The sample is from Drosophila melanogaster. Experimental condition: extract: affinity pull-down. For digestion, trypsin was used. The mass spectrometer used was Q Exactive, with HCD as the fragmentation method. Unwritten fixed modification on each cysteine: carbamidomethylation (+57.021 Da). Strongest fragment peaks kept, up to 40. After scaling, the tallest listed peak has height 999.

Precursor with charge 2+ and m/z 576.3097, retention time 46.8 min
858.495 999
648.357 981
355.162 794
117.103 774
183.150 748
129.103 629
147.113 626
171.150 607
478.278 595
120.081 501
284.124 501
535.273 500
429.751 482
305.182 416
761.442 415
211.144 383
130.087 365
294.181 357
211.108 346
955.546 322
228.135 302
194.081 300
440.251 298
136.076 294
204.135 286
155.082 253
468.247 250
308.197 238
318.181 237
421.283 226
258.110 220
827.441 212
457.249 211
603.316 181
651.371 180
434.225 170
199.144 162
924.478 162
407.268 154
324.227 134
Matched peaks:
m/z 120.081: Imm-F
m/z 129.103: y1-18
m/z 130.087: y1-17
m/z 136.076: Imm-Y
m/z 147.113: y1
m/z 211.108: b2-17
m/z 228.135: b2
m/z 258.110: GEA internal
m/z 284.124: PGE internal
m/z 294.181: y2
m/z 355.162: PGEA internal
m/z 457.249: y3
m/z 468.247: PGEAL internal
m/z 827.441: y7
m/z 924.478: y8
Candidates:
  VQPGEALYFK [99%]
Elemental formula: C55H82N12O15; Precursor mass error: +2.2 ppm; Matched intensity: 36%; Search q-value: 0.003; Taxon: Drosophila melanogaster; Residues the ladder does not order: V1-Q2, G4-L7